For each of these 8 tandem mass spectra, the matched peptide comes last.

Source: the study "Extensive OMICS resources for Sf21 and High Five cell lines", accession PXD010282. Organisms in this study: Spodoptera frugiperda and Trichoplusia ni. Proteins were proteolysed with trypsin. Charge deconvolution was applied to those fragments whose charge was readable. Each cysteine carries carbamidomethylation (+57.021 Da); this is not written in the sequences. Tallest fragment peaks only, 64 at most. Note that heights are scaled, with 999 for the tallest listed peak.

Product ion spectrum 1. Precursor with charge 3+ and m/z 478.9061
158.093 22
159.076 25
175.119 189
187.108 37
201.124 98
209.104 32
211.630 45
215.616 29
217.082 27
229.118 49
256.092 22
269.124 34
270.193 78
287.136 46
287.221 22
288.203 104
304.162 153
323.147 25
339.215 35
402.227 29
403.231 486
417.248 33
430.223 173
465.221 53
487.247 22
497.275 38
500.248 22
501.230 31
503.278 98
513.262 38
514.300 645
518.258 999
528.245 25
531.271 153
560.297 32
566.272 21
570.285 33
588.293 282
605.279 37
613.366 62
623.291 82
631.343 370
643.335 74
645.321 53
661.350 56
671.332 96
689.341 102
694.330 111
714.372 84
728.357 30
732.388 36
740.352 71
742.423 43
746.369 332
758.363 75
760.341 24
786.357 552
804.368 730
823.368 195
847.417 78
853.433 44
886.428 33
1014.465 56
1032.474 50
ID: RLCTGTDLDVER - 0.99
Peak labels: [(518.258, "y4"), (804.368, "b7"), (786.357, "b7-H2O"), (403.231, "y3"), (631.343, "y5"), (746.369, "y6"), (588.293, "b5"), (175.119, "y1"), (430.223, "b3"), (304.162, "y2"), (531.271, "b4"), (689.341, "b6"), (503.278, "a4"), (201.124, "internal DL-CO"), (671.332, "b6-H2O"), (847.417, "y7"), (270.193, "b2"), (661.350, "a6"), (1014.465, "b9-H2O"), (1032.474, "b9"), (229.118, "internal DL"), (287.136, "y2-NH3"), (513.262, "b4-H2O"), (570.285, "b5-H2O"), (886.428, "y8-H2O"), (560.297, "a5"), (501.230, "y4-NH3"), (728.357, "y6-H2O"), (402.227, "a3"), (215.616, "b3 2+"), (217.082, "internal TD"), (159.076, "internal TG"), (500.248, "y4-H2O"), (158.093, "y1-NH3"), (566.272, "b10 2+")]

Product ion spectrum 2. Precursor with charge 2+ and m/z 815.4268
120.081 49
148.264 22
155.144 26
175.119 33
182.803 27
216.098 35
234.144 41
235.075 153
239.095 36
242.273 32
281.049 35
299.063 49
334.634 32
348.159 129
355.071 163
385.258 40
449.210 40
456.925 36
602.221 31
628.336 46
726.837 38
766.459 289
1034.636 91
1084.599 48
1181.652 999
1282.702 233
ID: M(+15.99)SLTPSGALEIEPLR - 0.85 or none of these - 0.15
Peak labels: [(1181.652, "y11"), (1282.702, "y12"), (235.075, "b2"), (348.159, "b3"), (1084.599, "y10"), (449.210, "b4"), (385.258, "y3"), (216.098, "internal SGA"), (175.119, "y1")]

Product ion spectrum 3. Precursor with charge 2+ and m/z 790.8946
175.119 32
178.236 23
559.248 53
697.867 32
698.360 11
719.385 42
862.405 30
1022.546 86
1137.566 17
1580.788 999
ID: ADRTDGFVPANYVR - 0.90
Peak labels: [(1580.788, "p"), (1022.546, "y9"), (559.248, "b5"), (719.385, "y6"), (697.867, "y12 2+"), (175.119, "y1"), (862.405, "b8"), (1137.566, "y10")]

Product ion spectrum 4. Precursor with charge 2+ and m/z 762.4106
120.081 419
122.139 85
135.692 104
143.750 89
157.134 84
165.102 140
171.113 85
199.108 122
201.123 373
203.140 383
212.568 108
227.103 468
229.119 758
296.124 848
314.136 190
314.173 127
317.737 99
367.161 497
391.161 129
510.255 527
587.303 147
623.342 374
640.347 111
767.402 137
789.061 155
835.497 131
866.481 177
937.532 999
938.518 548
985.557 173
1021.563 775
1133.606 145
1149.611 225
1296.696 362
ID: VAGPLSPLMAPESAAL - 0.90
Peak labels: [(937.532, "b10"), (296.124, "internal PES-H2O"), (203.140, "y2"), (1296.696, "y13"), (314.136, "internal PES"), (866.481, "b9"), (587.303, "y6"), (171.113, "b2")]

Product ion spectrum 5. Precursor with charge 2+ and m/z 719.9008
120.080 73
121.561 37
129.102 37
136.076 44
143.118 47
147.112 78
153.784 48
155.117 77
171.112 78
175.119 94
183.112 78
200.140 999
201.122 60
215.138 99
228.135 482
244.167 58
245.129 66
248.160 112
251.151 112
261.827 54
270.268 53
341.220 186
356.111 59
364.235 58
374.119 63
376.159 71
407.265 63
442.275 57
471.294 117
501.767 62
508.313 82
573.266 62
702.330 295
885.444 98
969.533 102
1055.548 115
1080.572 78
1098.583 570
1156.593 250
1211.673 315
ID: NLIETNFVTFIK - 0.99
Peak labels: [(200.140, "a2"), (1098.583, "y9"), (228.135, "b2"), (1211.673, "y10"), (341.220, "b3"), (969.533, "y8"), (508.313, "y4"), (147.112, "y1"), (183.112, "internal VT-H2O"), (1080.572, "y9-H2O"), (120.080, "imm F"), (407.265, "y3"), (201.122, "internal VT"), (129.102, "y1-H2O")]

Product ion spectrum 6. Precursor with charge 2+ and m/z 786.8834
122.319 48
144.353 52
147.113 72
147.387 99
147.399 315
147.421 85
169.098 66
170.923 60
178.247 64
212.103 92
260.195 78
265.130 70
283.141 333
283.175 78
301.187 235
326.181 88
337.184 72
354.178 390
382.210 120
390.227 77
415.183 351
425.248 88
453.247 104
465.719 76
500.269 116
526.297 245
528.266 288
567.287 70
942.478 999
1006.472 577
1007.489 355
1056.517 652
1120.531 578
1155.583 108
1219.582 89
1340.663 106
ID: APNAVNPGTWSGM(+15.99)VR - 0.90
Peak labels: [(942.478, "y9-CH4SO"), (1056.517, "y10-CH4SO"), (1120.531, "y10"), (1006.472, "y9"), (354.178, "b4"), (283.141, "b3"), (382.210, "internal PNAV"), (453.247, "b5"), (1219.582, "y11"), (425.248, "a5"), (326.181, "a4"), (567.287, "b6"), (265.130, "b3-H2O"), (169.098, "b2")]

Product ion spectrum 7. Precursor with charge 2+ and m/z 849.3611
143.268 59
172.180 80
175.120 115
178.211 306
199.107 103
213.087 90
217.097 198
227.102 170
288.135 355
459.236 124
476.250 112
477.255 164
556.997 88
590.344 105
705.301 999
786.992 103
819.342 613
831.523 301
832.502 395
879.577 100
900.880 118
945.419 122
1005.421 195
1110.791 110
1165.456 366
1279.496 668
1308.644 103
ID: FSAINCWNPGSECR - 0.90
Peak labels: [(705.301, "y6"), (1279.496, "y10"), (819.342, "y7"), (1165.456, "y9"), (288.135, "b3-H2O"), (217.097, "b2-H2O"), (1005.421, "y8"), (175.120, "y1")]

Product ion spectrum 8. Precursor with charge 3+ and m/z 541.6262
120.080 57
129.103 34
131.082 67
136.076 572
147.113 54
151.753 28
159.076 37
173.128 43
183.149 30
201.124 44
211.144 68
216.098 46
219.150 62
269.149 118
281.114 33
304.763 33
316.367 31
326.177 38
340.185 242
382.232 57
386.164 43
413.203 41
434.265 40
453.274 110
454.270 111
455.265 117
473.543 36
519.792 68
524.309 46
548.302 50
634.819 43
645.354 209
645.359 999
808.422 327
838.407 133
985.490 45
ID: SAISLETLYPNSSLK - 0.90
Peak labels: [(645.359, "y6"), (136.076, "imm Y"), (808.422, "y7"), (454.270, "b5-H2O"), (131.082, "a2"), (147.113, "y1"), (548.302, "y5"), (201.124, "internal IS"), (173.128, "internal IS-CO"), (434.265, "y4"), (159.076, "b2"), (129.103, "y1-H2O")]